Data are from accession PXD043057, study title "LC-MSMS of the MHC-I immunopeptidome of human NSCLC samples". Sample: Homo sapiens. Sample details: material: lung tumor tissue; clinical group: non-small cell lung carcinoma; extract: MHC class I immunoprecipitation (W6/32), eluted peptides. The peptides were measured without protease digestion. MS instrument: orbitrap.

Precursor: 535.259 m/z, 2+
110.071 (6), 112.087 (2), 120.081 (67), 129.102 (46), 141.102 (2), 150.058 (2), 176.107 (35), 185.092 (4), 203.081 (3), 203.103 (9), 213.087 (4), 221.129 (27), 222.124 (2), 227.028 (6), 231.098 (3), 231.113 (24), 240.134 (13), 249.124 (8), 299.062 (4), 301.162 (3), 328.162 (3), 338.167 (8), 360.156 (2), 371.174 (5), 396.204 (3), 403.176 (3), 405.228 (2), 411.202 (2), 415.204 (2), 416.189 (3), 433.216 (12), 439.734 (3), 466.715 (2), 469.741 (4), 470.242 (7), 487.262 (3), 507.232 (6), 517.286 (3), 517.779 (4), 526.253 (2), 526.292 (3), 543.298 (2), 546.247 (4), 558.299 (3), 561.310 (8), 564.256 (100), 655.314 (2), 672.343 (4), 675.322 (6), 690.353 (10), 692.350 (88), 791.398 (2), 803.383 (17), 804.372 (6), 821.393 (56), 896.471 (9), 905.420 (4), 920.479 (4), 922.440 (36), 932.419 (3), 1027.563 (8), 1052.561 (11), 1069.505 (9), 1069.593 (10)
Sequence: FTEKGSRNM
Conf.: very strong
Close rivals: n/a
Elemental formula: C44H72N14O15S
Theoretical neutral mass: 1068.5022 Da
Matched intensity: 66%
Cleavages seen: 6 of 8
Protein's organism: Homo sapiens
Measured neutral mass: 1068.503 Da
Residues whose order the peaks leave open: S6-N8
Interpreted peaks: immonium R-NH3 112.09 | immonium F 120.08 | y1+ 150.06 | TE-CO internal 203.10 | TE-H2O internal 213.09 | a2+ 221.13 | TE internal 231.10 | b2-H2O+ 231.11 | b2+ 249.12 | GSR internal 301.16 | y6-NH3++ 338.17 | b3-H2O+ 360.16 | y3-NH3+ 403.18 | y7++ 411.20 | GSRN internal 415.20 | y4+ 507.23 | parent-H2O++ 526.25 | y5+ 564.26 | y6-NH3+ 675.32 | y6+ 692.35 | y7-H2O+ 803.38 | y7-NH3+ 804.37 | y7+ 821.39 | y8-NH3+ 905.42 | y8+ 922.44 | parent+ 1069.51